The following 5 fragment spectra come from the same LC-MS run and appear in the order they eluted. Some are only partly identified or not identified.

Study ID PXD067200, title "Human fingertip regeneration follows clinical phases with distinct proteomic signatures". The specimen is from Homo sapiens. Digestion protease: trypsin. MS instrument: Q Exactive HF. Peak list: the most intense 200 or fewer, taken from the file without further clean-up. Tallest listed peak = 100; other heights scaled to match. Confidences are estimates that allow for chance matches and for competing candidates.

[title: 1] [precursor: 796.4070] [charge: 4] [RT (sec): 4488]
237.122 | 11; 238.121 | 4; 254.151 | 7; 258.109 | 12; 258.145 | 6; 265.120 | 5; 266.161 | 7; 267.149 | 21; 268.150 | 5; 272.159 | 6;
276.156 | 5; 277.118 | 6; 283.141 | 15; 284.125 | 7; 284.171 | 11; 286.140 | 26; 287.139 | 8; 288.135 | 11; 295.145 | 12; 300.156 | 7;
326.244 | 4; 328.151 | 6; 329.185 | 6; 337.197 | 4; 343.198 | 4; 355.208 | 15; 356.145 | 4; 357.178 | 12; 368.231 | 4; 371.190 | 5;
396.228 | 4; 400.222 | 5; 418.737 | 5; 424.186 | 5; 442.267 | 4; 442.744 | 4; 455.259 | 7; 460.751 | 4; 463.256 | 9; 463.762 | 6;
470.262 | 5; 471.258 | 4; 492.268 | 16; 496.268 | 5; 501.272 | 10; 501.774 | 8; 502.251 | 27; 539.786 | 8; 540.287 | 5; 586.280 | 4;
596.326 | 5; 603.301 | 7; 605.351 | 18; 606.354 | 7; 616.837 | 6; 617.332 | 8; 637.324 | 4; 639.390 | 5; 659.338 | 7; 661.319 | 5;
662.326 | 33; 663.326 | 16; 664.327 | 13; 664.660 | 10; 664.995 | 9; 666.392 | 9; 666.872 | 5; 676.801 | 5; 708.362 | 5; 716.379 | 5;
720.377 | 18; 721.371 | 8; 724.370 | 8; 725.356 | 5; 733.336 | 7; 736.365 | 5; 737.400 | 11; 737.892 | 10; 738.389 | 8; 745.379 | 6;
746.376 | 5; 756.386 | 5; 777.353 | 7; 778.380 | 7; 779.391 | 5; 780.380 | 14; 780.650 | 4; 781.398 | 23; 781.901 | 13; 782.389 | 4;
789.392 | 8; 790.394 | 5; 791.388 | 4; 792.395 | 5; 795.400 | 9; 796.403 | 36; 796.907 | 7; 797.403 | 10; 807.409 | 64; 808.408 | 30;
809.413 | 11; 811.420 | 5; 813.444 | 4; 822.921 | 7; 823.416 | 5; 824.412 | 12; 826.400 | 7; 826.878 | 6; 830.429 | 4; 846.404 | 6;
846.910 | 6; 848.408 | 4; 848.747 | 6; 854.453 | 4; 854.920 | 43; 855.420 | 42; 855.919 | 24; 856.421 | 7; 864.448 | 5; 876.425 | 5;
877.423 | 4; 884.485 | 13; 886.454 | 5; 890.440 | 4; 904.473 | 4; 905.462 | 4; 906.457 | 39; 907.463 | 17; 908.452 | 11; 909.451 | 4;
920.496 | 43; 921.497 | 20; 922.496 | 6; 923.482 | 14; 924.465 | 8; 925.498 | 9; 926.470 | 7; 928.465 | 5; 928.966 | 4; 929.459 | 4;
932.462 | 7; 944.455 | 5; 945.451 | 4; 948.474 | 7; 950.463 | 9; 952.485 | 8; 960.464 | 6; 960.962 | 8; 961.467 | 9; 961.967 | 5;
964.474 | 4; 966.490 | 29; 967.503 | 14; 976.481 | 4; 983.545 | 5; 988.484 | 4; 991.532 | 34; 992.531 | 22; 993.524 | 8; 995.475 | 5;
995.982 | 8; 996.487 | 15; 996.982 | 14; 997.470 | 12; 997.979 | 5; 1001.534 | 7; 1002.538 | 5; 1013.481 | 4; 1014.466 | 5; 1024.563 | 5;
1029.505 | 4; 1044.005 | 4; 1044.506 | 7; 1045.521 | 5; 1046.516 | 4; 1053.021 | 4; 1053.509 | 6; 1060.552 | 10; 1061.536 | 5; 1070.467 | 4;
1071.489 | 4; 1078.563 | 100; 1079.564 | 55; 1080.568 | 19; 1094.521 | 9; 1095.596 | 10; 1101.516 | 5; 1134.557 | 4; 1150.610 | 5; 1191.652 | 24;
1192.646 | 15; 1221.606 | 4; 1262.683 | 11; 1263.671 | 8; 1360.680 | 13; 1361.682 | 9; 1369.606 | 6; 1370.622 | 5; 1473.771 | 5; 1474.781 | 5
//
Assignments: no assignments
Possible sequences: unknown

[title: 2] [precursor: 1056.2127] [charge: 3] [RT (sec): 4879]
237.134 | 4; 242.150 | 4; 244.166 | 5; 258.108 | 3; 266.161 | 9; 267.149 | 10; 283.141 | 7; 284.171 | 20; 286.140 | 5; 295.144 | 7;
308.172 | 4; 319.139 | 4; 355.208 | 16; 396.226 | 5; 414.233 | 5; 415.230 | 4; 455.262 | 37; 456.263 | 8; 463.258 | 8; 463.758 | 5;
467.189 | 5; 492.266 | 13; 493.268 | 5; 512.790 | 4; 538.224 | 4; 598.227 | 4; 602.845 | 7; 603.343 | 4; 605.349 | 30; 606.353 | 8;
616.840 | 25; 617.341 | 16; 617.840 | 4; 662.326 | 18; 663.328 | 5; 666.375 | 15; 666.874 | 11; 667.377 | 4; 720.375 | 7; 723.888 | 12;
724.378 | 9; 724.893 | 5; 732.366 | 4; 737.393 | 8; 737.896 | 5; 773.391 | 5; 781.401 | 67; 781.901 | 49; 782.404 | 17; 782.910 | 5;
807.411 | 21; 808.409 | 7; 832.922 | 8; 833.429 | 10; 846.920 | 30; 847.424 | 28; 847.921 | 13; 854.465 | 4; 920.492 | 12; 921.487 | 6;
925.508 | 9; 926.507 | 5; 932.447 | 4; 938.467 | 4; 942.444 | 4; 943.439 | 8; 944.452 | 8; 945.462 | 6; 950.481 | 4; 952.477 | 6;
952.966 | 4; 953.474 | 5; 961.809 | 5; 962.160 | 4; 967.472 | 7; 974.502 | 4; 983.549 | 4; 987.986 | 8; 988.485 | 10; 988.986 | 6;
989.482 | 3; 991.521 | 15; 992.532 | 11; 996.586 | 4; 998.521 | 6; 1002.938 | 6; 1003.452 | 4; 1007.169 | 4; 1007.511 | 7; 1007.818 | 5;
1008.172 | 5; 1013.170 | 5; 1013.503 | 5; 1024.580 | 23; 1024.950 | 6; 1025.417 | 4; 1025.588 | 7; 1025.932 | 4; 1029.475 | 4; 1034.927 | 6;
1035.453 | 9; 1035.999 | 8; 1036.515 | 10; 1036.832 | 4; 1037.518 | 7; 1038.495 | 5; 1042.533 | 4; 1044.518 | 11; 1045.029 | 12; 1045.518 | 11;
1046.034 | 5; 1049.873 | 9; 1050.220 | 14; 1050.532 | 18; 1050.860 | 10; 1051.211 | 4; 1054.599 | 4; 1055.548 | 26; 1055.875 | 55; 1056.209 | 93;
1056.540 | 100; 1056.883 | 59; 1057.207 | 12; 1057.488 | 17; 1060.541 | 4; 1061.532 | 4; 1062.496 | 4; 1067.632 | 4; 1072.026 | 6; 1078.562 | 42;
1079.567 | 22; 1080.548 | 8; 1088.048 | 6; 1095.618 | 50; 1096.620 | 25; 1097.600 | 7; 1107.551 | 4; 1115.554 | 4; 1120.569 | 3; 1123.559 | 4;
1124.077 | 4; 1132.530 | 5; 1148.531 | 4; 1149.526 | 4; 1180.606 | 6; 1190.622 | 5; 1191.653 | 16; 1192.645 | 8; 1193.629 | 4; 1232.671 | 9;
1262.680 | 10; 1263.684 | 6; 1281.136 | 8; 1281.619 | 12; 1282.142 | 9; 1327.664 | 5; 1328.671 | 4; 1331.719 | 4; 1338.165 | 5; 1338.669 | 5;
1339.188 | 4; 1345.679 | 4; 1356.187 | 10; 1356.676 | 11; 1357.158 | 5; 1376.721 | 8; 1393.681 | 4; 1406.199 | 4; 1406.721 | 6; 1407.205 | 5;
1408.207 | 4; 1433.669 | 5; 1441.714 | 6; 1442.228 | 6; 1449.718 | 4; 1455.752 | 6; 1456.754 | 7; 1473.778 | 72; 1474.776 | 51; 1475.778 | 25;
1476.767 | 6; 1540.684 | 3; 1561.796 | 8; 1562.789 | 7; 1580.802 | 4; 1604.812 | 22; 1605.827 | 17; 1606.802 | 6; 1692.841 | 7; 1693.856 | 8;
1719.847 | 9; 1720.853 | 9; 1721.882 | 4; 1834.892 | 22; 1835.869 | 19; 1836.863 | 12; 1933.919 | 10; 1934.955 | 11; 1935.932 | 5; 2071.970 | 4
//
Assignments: 1056.54 precursor+++ iso1, 1056.21 precursor+++, 1473.78 y14+, 1056.88 precursor+++ iso2, 1474.78 y14+ iso1, 1078.56 y10+, 455.26 b9-NH3++, 605.35 y5+, 1475.78 y14+ iso2, 1834.89 y17+, 1079.57 y10+ iso1, 1604.81 y15+, 807.41 y7+, 284.17 y2+, 1050.53 precursor-NH3+++, 1605.83 y15+ iso1, 355.21 y3+, 1191.65 y11+, 991.52 y9+, 1050.22 precursor-H2O+++, 492.27 y4+, 920.49 y8+, 992.53 y9+ iso1, 1356.19 y26++, 1050.86 precursor-NH3+++ iso1, 1262.68 y12+, 267.15 y2-NH3+, 988.49 b19++, 1933.92 y18+, 1036.52 b20-NH3++, 266.16 y2-H2O+, 1720.85 y16+ iso1, 1719.85 y16+, 944.45 b18-NH3++, 737.39 y14++, 1036.00 y19++, 606.35 y5+ iso1, 1693.86 b16+, 1376.72 y13+, 808.41 y7+ iso1, 967.47 y18++, 283.14 int. PNA, 1456.75 y14-NH3+, 720.38 y6+, 1180.61 b23++, 1455.75 y14-H2O+, 921.49 y8+ iso1, 1406.72 b27++, 1263.68 y12+ iso1, 988.99 b19++ iso1, 286.14 int. VAD, 773.39 b15-NH3++, 493.27 y4+ iso1, 396.23 int. PNAL, 953.47 b18++ iso1, 1338.17 b26++, 737.90 y14++ iso1, 1338.67 b26++ iso1, 467.19 int. HVDD, 974.50 y9-NH3+, 1060.54 y10-H2O+, 237.13 int. HV, 952.97 b18++, 1061.53 y10-NH3+, 308.17 int. VAH, 242.15 int. AVA, 1115.55 b22-NH3++, 1124.08 b22++, 258.11 int. ADA, 989.48 b19++ iso2
Possible sequences:
  K[+42.0470]VADALTNAVAHVDDMPNALSALSDLHAHK: 45%
  another sequence or form: 55%

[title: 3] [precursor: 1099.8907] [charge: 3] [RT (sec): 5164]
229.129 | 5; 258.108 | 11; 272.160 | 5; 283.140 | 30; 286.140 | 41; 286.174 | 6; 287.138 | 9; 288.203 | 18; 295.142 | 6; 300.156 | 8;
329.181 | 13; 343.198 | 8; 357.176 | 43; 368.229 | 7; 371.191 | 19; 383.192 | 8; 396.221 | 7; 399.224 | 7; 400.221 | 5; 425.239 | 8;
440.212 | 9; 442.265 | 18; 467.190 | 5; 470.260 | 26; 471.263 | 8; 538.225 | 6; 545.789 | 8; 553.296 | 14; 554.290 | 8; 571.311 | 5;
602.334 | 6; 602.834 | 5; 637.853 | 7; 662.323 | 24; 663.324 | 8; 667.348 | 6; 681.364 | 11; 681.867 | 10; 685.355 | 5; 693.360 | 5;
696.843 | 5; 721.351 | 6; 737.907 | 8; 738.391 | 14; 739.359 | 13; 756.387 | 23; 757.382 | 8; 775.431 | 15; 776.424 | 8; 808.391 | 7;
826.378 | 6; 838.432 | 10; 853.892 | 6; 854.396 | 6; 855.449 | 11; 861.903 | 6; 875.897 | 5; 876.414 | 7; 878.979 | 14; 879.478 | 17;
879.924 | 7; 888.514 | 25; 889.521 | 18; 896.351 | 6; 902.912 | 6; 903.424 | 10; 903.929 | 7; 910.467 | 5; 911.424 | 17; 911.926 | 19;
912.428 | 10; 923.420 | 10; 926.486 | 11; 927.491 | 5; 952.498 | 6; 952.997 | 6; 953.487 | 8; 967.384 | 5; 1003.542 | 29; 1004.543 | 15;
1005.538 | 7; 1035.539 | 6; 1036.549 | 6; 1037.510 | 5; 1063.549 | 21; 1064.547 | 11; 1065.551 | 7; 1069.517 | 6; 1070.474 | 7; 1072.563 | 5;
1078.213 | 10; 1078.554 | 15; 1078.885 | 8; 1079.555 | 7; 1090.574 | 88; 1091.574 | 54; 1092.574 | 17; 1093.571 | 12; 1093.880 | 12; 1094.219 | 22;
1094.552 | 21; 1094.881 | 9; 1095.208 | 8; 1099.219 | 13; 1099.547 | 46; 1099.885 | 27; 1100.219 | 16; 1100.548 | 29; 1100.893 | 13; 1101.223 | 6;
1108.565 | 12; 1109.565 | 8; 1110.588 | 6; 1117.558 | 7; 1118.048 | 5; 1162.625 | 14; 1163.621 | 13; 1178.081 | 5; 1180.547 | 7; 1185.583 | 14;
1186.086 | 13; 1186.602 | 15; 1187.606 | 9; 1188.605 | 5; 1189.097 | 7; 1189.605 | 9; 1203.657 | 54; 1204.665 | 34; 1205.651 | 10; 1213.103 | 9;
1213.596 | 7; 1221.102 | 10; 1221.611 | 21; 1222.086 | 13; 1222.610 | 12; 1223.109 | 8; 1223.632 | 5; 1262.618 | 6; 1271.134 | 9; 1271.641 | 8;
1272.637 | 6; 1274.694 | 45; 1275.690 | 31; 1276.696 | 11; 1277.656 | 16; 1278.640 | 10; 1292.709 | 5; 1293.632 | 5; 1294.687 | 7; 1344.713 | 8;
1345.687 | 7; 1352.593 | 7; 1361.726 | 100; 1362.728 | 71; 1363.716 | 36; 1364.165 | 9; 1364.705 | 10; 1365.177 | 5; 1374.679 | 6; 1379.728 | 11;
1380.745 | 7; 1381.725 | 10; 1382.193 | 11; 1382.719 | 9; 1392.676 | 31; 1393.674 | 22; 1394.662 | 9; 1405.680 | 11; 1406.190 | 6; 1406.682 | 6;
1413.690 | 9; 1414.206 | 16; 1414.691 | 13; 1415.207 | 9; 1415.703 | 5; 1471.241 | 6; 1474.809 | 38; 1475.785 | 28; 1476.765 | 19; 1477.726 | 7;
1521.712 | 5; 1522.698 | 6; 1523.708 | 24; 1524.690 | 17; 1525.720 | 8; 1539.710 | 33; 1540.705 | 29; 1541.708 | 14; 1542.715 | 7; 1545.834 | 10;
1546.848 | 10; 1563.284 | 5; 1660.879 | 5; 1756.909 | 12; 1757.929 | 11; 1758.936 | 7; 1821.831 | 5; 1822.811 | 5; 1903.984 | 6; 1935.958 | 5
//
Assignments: 1361.73 y12-H2O+, 1090.57 y9-H2O+, 1362.73 y12-H2O+ iso1, 1091.57 y9-H2O+ iso1, 1203.66 y10-H2O+, 1274.69 y11-H2O+, 357.18 b4+, 286.14 b3+, 1474.81 y13-H2O+, 1204.67 y10-H2O+ iso1, 1275.69 y11-H2O+ iso1, 1392.68 b14+, 283.14 int. PNA, 1100.55 precursor+++ iso2, 1003.54 y8-H2O+, 1475.79 y13-NH3+, 1099.89 precursor+++, 470.26 b5+, 1523.71 b15+, 756.39 b8+, 1393.67 b14+ iso1, 1094.22 precursor-H2O+++ iso1, 1063.55 b11+, 1094.55 precursor-H2O+++ iso2, 371.19 int. ADAL, 288.20 y2+, 442.27 a5+, 1092.57 y9-H2O+ iso2, 879.48 y16-NH3++, 1100.22 precursor+++ iso1, 1277.66 b13+, 1004.54 y8-H2O+ iso1, 878.98 y16-H2O++, 1162.63 b12+, 738.39 b8-H2O+, 553.30 b6-H2O+, 1163.62 b12+ iso1, 739.36 b8-NH3+, 1222.09 y22++, 1414.69 y26++, 329.18 a4+, 1093.57 y9-H2O+ iso3, 1108.57 y9+, 1093.88 precursor-H2O+++, 1756.91 y16-H2O+, 1379.73 y12+, 1405.68 y26-H2O++, 855.45 b9+, 1064.55 b11+ iso1, 681.36 y12-H2O++, 258.11 int. ADA, 1276.70 y11-H2O+ iso2, 926.49 b10+, 1546.85 y14-NH3+, 903.42 b18++, 681.87 y12-H2O++ iso1, 1545.83 y14-H2O+, 838.43 b9-NH3+, 1213.10 y22-H2O++, 1364.17 y25++, 1094.88 precursor-H2O+++ iso3, 1109.57 y9+ iso1, 545.79 y9-H2O++, 953.49 y17++, 737.91 y13-H2O++, 554.29 int. PNALSA, 776.42 y6-NH3+, 300.16 int. DAL, 343.20 int. ALSA, 471.26 b5+ iso1, 637.85 y11-H2O++, 903.93 b18++ iso1, 396.22 int. PNAL, 1065.55 b11+ iso2, 1213.60 y22-H2O++ iso1, 1005.54 y8-H2O+ iso2, 1406.68 y26-H2O++ iso2, 602.33 y10-H2O++, 1374.68 b14-H2O+, 667.35 b7-H2O+, 1262.62 y23-H2O++, 286.17 int. ALT, 1406.19 y26-H2O++ iso1, 1471.24 y27++, 1292.71 y11+, 696.84 b14++, 467.19 int. HVDD, 685.36 b7+, 272.16 int. ALS, 1660.88 y15-NH3+, 571.31 b6+, 1178.08 y21-NH3++, 927.49 b10+ iso1, 602.83 y10-H2O++ iso1
Possible sequences:
  VADALTNAVAHVDDMPNALSALSDLH[+15.9949]AH[+15.9949]KLR: 55%
  VADALTNAVAHVDDM[+15.9949]PNALSALSDLH[+15.9949]AHKLR: 10%
  VADALTNAVAHVDDM[+15.9949]PNALSALSDLHAH[+15.9949]KLR: 10%
  another sequence or form: 25%

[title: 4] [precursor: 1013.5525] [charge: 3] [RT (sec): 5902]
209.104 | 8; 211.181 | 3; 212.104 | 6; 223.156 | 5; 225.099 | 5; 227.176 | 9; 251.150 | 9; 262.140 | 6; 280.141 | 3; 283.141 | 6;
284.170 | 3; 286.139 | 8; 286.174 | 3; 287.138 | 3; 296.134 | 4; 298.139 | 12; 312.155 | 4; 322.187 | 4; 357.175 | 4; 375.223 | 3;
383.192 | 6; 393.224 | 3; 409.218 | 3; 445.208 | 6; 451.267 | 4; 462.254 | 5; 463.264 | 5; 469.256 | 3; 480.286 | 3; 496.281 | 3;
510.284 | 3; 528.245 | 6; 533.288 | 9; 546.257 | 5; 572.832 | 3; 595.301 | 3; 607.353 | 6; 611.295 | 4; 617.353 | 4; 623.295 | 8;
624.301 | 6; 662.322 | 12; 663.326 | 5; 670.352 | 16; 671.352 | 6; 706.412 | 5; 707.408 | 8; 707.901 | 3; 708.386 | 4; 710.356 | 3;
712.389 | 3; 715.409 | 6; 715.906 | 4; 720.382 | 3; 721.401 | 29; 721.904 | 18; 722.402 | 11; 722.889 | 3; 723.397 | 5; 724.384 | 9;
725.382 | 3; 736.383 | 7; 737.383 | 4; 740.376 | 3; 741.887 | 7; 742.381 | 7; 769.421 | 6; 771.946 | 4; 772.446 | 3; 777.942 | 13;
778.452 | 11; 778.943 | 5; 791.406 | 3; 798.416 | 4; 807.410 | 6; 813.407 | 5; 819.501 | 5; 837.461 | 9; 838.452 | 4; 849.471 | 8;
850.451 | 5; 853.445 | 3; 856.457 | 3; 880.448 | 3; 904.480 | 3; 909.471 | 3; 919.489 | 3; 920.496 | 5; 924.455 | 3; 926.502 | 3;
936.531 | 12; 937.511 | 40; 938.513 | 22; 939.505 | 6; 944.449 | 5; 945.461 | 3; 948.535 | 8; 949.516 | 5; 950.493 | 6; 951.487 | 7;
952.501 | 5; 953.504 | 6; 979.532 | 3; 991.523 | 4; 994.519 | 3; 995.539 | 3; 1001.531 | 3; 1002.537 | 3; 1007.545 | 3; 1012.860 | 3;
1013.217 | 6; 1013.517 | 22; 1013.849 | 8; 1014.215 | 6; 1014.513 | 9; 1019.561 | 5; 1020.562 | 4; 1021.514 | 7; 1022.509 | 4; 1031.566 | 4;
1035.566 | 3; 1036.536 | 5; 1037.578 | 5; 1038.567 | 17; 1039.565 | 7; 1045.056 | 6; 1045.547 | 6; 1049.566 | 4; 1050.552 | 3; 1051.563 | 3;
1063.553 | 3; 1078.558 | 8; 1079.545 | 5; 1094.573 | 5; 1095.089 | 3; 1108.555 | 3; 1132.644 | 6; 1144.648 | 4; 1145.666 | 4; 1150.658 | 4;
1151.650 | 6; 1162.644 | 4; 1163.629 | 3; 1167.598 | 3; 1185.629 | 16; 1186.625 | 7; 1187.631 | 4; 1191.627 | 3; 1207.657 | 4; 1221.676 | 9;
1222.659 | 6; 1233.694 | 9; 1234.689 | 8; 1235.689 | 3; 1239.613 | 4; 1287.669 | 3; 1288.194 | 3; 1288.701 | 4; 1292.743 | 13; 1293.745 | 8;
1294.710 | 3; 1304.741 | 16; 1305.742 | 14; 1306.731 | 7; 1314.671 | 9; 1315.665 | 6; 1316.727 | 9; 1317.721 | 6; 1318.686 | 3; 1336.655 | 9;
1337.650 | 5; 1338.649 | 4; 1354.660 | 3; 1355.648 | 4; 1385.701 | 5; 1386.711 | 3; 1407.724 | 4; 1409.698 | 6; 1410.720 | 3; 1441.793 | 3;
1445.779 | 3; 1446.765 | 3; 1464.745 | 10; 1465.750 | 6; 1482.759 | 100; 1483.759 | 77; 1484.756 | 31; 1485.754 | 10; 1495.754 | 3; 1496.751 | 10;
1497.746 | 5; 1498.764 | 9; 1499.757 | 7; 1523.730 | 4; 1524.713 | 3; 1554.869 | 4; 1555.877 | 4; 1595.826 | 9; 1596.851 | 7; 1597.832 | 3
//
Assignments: no assignments
Possible sequences: no reliable match

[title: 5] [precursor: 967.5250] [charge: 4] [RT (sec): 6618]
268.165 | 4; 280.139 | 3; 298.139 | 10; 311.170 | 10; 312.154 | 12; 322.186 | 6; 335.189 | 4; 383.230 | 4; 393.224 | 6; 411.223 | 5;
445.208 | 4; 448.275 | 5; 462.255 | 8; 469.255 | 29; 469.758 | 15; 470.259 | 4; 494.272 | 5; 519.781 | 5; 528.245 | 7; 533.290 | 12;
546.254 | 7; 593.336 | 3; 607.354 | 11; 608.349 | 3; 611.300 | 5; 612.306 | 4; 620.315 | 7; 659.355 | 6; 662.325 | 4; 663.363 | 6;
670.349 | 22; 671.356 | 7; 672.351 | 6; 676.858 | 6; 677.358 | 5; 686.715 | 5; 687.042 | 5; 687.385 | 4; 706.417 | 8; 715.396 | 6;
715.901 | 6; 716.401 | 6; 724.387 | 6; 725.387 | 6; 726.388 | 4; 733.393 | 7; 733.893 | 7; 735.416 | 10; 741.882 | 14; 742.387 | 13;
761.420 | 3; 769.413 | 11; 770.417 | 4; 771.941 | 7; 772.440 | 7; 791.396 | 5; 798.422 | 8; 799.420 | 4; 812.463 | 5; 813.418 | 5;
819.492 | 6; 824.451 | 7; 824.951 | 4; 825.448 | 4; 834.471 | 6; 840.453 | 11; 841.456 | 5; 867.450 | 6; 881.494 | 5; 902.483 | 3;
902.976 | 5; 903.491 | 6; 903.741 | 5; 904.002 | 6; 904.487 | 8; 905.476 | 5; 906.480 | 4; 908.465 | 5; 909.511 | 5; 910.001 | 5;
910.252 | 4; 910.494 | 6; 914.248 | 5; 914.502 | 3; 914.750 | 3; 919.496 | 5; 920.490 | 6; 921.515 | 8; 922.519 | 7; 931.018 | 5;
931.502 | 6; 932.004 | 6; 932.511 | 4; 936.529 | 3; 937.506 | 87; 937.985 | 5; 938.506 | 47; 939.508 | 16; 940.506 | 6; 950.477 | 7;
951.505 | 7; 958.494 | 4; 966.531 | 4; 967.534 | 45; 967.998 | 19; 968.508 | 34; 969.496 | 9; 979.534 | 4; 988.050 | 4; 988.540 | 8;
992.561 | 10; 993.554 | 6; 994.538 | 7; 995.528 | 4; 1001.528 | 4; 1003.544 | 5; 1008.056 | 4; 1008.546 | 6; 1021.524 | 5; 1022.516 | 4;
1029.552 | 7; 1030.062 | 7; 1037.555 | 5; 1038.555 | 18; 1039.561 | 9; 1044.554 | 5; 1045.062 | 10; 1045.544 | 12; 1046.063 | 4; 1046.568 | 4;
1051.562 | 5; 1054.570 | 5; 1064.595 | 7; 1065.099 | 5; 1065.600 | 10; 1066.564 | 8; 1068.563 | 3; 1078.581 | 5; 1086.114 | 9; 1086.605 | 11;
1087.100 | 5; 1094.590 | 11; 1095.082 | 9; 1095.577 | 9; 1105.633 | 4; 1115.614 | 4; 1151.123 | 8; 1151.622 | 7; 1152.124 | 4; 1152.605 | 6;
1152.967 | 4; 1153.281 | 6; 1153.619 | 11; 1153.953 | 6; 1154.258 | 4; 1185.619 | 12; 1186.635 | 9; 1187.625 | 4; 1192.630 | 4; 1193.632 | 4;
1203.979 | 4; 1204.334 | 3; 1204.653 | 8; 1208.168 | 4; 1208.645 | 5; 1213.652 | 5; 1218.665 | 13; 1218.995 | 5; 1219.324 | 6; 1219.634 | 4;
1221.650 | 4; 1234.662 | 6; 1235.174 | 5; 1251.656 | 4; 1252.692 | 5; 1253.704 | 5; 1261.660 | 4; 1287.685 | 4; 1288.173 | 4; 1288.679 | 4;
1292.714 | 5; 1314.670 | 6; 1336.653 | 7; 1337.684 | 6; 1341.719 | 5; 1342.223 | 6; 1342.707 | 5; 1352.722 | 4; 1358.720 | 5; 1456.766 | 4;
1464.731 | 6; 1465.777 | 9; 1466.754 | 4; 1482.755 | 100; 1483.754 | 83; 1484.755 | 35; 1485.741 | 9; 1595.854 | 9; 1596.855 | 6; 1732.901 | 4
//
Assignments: 1482.76 y14+, 937.51 y9+, 1483.75 y14+ iso1, 938.51 y9+ iso1, 1484.76 y14+ iso2, 469.26 y9++, 670.35 y6+, 1038.56 y10+, 939.51 y9+ iso2, 469.76 y9++ iso1, 741.88 y14++, 742.39 y14++ iso1, 312.15 b3+, 533.29 y5+, 1185.62 y11+, 1094.59 y21++, 840.45 y8+, 769.41 y7+, 311.17 int. PVN, 298.14 int. PAE, 1045.06 y20++, 1095.08 y21++ iso1, 1095.58 y21++ iso2, 1595.85 y15+, 1039.56 y10+ iso1, 1465.78 b26++, 904.49 y25+++, 798.42 y15++, 988.54 b17-NH3++, 1151.12 y22++, 1066.56 b29+++, 462.26 y4+, 1151.62 y22++ iso1, 671.36 y6+ iso1, 546.25 int. PAEFT, 994.54 y19++, 920.49 y9-NH3+, 322.19 int. AHL, 1596.86 y15+ iso1, 393.22 int. LAAH, 932.00 b16-H2O++ iso1, 1464.73 y14-H2O+, 940.51 y9+ iso3, 1314.67 y12+, 663.36 y19+++, 1342.22 b24++ iso1, 931.50 b16-H2O++, 411.22 b4+, 1021.52 y10-NH3+, 1341.72 b24++, 919.50 y9-H2O+, 519.78 y10++, 937.99 y18++, 902.98 y17++ iso1, 841.46 y8+ iso1, 1456.77 b26-H2O++, 988.05 b17-H2O++, 1152.12 y22++ iso2, 1732.90 y16+, 1287.69 y24++, 470.26 y9++ iso2, 770.42 y7+ iso1, 932.51 b16-H2O++ iso2, 268.17 int. PAV, 445.21 int. PAEF, 383.23 a4+, 902.48 y17++, 280.14 int. AAH
Possible sequences:
  VDPVNFK[+43.0058]LLSHC[+57.0215]LLVTLAAHLPAEFTPAVHASLDK: 80%
  another sequence or form: 20%